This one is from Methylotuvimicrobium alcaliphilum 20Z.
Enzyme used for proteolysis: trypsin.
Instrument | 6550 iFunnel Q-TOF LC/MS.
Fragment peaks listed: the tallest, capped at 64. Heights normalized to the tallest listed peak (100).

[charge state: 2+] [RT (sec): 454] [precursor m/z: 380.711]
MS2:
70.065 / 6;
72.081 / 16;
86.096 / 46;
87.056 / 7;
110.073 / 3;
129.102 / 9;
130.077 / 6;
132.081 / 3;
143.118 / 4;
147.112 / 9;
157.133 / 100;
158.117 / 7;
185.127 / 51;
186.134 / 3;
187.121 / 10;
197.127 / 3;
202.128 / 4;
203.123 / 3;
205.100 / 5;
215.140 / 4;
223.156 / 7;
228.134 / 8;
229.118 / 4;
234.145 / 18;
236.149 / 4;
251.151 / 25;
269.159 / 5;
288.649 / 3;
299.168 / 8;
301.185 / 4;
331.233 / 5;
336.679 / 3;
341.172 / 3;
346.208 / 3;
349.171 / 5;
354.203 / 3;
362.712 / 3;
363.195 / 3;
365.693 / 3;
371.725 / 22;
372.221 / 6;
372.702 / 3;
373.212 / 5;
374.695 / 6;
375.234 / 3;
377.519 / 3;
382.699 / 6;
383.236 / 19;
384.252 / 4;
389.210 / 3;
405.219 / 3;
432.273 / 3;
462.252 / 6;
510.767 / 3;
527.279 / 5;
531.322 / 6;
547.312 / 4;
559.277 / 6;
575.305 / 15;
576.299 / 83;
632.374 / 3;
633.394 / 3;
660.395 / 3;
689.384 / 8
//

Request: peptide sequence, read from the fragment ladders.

Charge 2+ and m/z 380.711 put the neutral mass of the precursor at 759.407 Da.

Series: y; read from: C-terminus; start: water plus a proton (19.018):
y1 147.112: +128.094 = K
y2 234.145: +87.033 = S
y3 349.171: +115.026 = D
y4 462.252: +113.081 = L/I
y5 576.299: +114.047 = N
y6 689.384: +113.085 = L/I
What is left from the last y ion to MH+: 71.03 = A

The b-ion series, read from the N-terminus, with a start of 1.007 (one proton):
b2 185.127: +184.120 = possibly A + L/I
b3 299.168: +114.041 = N
b5 527.279: +228.111 = possibly D + L/I, or E + V, or M + P
Going from the last b ion to the whole peptide (MH+ minus water): 215.13 = possibly K + S

Matched to ALNLDSK, 759.413 Da calc. The masses do not tell L from I, so that choice is not read from the ladders.

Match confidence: 99%
Annotated peaks: 157.133 a2, 576.299 y5, 185.127 b2, 86.096 imm(L/I), 234.145 y2, 129.102 y1-18, 147.112 y1, 228.134 internal LN, 299.168 b3, 689.384 y6, 87.056 imm(N), 462.252 y4, 559.277 y5-17, 527.279 b5, 349.171 y3, 229.118 internal LD, 288.649 y5^2, 336.679 y6-17^2